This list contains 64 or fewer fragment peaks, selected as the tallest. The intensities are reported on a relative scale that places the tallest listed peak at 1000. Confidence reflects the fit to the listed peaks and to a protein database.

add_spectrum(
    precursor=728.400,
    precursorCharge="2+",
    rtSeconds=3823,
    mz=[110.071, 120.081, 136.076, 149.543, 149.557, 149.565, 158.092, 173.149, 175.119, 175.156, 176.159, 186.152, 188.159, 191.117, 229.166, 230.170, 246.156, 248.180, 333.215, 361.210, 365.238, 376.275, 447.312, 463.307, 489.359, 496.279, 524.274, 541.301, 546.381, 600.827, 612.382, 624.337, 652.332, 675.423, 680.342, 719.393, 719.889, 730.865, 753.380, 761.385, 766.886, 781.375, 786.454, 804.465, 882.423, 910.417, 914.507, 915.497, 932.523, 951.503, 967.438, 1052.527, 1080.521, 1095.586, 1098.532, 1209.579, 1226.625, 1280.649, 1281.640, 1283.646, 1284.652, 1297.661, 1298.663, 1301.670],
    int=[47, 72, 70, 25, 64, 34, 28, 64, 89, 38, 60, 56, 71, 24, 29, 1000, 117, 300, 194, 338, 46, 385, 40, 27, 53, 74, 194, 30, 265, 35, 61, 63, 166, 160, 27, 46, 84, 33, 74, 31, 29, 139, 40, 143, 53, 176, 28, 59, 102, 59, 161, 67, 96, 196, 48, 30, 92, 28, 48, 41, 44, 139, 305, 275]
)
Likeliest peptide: [TMT6plex]-MYQEEGLK[TMT6plex] (99%)
Modified residues: a TMT 6/10/11-plex tag on the N-terminus and a TMT 6/10/11-plex tag on K8
Formula: C59[13C]8H108N12[15N]2O19S
Calculated mass: 1454.7845 Da
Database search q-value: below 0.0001
Neutral mass: 1454.785 Da
Order not shown by the fragments: none
Peak assignments: y1 at 376.28; y2 at 489.36; y3 at 546.38; y4 at 675.42; y5 at 804.47; y6 at 932.52; y7 at 1095.59; b1 at 361.21; b2 at 524.27; b3 at 652.33; b4 at 781.38; b5 at 910.42; b6 at 967.44; b7 at 1080.52; y5-18 at 786.45; y6-18 at 914.51; y6-17 at 915.50; a1 at 333.22; a2 at 496.28; a3 at 624.34; a4 at 753.38; a5 at 882.42; a7 at 1052.53; precursor-18^2 at 719.39; precursor-17^2 at 719.89; imm(Y) at 136.08; intact tag at 230.17

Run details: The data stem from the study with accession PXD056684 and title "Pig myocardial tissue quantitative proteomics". The sample material stems from Sus scrofa domesticus. The sample: strain: Large White; material: myocardial tissue. The protein sample was treated with trypsin for digestion. MS instrument: Orbitrap Fusion | fragmentation: HCD.